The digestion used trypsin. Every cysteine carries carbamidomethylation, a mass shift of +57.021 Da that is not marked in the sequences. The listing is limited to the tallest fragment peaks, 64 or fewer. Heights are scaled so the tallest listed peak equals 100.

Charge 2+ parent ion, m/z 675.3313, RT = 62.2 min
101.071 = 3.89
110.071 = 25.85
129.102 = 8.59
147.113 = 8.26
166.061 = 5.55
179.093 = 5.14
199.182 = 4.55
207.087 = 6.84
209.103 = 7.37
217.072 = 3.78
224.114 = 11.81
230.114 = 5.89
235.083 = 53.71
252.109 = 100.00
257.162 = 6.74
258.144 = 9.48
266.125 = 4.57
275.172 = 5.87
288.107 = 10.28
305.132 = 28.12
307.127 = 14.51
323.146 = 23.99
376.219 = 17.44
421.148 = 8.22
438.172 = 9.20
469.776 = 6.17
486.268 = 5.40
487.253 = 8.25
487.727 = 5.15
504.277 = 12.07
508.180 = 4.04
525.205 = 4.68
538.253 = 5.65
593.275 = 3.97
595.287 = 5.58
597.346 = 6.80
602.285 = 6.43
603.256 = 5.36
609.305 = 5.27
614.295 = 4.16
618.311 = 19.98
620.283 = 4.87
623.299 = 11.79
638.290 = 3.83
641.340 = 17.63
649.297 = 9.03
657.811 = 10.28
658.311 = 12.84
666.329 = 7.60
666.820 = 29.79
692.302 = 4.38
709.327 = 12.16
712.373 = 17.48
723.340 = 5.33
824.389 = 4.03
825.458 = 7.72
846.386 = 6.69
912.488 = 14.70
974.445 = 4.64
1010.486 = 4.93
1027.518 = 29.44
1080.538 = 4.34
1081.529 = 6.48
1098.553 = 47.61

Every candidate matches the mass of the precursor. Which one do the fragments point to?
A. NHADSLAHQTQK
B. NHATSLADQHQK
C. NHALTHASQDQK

Select A (NHADSLAHQTQK).

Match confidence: 99%
Annotated peaks: 147.113 -> y1; 275.172 -> y2; 376.219 -> y3; 504.277 -> y4; 641.340 -> y5; 712.373 -> y6; 825.458 -> y7; 912.488 -> y8; 1027.518 -> y9; 1098.553 -> y10; 618.311 -> y11^2; 252.109 -> b2; 323.146 -> b3; 438.172 -> b4; 525.205 -> b5; 638.290 -> b6; 709.327 -> b7; 846.386 -> b8; 974.445 -> b9; 487.727 -> b9^2; 538.253 -> b10^2; 602.285 -> b11^2; 129.102 -> y1-18; 257.162 -> y2-18; 258.144 -> y2-17; 486.268 -> y4-18; 487.253 -> y4-17; 1010.486 -> y9-17; 1080.538 -> y10-18; 1081.529 -> y10-17; 609.305 -> y11-18^2; 235.083 -> b2-17; 305.132 -> b3-18; 421.148 -> b4-17; 508.180 -> b5-17; 620.283 -> b6-18; 692.302 -> b7-17; 593.275 -> b11-18^2; 224.114 -> a2; 666.329 -> p-18^2; 666.820 -> p-17^2; 209.103 -> internal-HA; 230.114 -> internal-QT; 266.125 -> internal-HQ; 101.071 -> immonium Q; 110.071 -> immonium H